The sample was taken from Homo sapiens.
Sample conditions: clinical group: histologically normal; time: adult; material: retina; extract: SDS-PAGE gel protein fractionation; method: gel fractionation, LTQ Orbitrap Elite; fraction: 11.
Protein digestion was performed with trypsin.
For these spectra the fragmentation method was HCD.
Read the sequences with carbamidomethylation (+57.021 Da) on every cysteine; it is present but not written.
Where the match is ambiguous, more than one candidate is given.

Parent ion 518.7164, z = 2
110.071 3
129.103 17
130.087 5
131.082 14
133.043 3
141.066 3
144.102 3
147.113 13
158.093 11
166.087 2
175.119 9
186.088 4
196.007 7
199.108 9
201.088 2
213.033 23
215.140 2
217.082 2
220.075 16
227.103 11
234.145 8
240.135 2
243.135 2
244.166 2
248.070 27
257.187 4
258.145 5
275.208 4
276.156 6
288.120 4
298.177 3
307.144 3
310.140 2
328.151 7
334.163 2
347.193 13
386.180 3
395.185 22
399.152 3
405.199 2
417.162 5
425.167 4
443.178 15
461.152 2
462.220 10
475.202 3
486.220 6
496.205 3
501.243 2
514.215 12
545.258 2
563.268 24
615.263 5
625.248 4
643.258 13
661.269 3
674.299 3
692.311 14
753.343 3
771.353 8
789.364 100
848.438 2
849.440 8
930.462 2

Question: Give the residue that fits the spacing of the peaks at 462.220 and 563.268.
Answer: The separation is 101.048, consistent with threonine (T) at residue mass 101.048.

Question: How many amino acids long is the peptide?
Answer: 9 residues in total.

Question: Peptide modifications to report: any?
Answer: No, nothing to report.

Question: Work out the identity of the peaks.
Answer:
129.103: y1-H2O
130.087: y1-NH3
133.043: immonium C(cam)
147.113: y1
199.108: int PE-CO
201.088: int AE
217.082: int TD
220.075: a2
227.103: int PE
248.070: b2
258.145: y2-H2O
276.156: y2
288.120: int TDA
310.140: int PET-H2O
328.151: int PET
347.193: y3
386.180: y7-H2O++
395.185: y7++
417.162: int ETDA
443.178: int PETD
462.220: y4
475.202: y8++
514.215: int PETDA
545.258: y5-H2O
563.268: y5
643.258: int PETDAE
674.299: y6-H2O
692.311: y6
771.353: y7-H2O
789.364: y7

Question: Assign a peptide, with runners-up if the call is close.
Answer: SCPETDAEK
Assignment confidence: 0.99

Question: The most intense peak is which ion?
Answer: Ion y7 is the peak at m/z 789.364: the last 7 residues (PETDAEK), charge 1+.

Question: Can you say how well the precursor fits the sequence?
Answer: The error is +0.3 ppm, given a calculated m/z of 518.7162.

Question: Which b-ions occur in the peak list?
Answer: b2.

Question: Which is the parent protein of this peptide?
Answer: Peroxisomal carnitine O-octanoyltransferase (CROT, Q9UKG9), residues 583 to 591.